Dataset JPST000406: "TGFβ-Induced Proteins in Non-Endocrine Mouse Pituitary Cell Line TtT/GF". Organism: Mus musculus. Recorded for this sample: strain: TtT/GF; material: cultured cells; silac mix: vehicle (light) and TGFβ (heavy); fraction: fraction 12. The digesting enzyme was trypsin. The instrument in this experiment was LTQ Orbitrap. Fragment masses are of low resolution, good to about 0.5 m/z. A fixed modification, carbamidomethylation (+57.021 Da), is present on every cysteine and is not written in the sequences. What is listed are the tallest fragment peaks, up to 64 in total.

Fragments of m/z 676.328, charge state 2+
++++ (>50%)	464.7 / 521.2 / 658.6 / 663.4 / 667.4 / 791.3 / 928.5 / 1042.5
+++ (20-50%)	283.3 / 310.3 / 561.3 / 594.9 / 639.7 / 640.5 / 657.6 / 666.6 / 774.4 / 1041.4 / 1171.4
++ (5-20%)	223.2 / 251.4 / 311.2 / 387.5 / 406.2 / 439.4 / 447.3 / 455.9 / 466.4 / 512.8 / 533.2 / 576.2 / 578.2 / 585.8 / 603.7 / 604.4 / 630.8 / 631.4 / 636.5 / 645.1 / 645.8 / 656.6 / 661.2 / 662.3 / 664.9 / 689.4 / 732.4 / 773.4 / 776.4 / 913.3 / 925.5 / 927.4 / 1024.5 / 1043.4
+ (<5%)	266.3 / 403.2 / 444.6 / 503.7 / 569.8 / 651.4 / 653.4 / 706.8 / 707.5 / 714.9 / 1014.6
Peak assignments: 663.4 is y5; 791.3 is y6; 667.4 is precursor-H2O++; 521.2 is y8++; 928.5 is y7; 464.7 is y7++; 1042.5 is b8; 310.3 is y2; 594.9 is y9++; 1041.4 is y8; 283.3 is a2; 561.3 is b4; 1171.4 is b9; 774.4 is y6-NH3; 773.4 is y6-H2O; 576.2 is y4; 913.3 is b7; 533.2 is a4; 689.4 is b5; 455.9 is y7-H2O++; 776.4 is b6; 439.4 is y3; 406.2 is b3-H2O; 1043.4 is b8 M+1
Peptide: YFLHQSHEER[Label:13C(6)] - 0.99
Monoisotopic mass: 1350.6412 Da | Backbone bonds with an ion: 9 of 9 | Organism: Mus musculus | Order not fixed by the main ion series: none